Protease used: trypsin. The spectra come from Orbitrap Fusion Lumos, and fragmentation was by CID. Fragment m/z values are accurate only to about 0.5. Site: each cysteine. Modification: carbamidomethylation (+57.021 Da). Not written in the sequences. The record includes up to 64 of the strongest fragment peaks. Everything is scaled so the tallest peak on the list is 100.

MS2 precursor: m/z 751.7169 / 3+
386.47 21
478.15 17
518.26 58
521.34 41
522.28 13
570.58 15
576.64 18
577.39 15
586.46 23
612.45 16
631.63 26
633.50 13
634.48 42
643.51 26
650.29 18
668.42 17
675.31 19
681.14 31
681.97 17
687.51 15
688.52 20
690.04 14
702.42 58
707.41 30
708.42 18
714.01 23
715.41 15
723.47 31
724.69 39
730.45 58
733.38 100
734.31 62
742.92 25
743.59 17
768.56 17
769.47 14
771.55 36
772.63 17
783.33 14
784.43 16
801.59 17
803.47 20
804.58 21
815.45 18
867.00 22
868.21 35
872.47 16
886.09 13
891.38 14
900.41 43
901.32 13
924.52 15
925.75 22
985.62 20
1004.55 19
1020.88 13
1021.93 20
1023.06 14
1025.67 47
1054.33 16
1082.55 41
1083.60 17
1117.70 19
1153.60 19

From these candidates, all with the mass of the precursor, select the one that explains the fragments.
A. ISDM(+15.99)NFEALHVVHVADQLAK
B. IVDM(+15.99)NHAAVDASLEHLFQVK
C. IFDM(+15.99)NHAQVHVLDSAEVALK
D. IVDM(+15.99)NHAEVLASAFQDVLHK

Candidate B.

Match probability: 99%
Matched peaks:
386.47,y6^2+
521.34,y4
522.28,y4 M+1
577.39,b11^2+ or y10-H2O^2+
586.46,y10^2+
634.48,y5
681.14,y18^3+
771.55,y6
772.63,y6 M+1
801.59,b15-H2O^2+
867.00,b16^2+
868.21,b8
900.41,y7
901.32,y7 M+1
1004.55,b18^2+
1054.33,b19^2+
1082.55,b10
1083.60,b10 M+1
1153.60,b11